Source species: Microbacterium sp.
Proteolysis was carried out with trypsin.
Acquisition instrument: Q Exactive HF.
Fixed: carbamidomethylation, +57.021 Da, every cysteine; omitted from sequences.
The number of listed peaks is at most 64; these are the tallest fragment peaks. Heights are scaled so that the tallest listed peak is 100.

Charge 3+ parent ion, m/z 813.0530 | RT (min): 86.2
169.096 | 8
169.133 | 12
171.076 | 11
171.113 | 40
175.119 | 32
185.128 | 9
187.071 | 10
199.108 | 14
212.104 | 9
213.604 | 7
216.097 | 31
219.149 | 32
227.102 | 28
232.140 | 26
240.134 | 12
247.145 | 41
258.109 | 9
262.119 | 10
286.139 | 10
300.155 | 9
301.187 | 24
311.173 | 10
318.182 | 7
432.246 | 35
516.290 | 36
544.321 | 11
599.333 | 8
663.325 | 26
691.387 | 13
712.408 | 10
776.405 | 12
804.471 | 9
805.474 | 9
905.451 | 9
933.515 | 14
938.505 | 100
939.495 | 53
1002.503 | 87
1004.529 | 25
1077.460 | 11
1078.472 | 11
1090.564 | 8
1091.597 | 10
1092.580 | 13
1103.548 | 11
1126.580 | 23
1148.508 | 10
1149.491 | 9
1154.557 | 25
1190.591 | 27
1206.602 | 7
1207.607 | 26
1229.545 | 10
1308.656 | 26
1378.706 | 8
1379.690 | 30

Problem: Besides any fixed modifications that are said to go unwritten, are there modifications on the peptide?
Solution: Yes. Modification list: oxidation on M18.

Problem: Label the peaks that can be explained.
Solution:
  171.11 b2
  175.12 y1
  232.14 y2
  258.11 int(DAA)
  286.14 b3
  516.29 y5
  663.33 y6
  712.41 y7-CH4SO
  776.41 y7
  905.45 y8
  938.51 y9-CH4SO
  1002.50 y9
  1077.46 b10
  1078.47 b10 M+1
  1103.55 y10
  1126.58 y11-CH4SO
  1148.51 b11
  1190.59 y11
  1229.55 b12-H2O

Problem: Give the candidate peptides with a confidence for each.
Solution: VADGWTNFDAAVSTPELM[+15.9949]GQVGR (prob. 0.99)

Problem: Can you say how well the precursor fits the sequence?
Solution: The m/z should be 813.0533 in theory, so the error is -0.3 ppm.

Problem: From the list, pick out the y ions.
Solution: y1, y2, y5, y6, y7, y8, y9, y10 and y11.

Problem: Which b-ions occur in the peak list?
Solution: b2, b3, b10 and b11.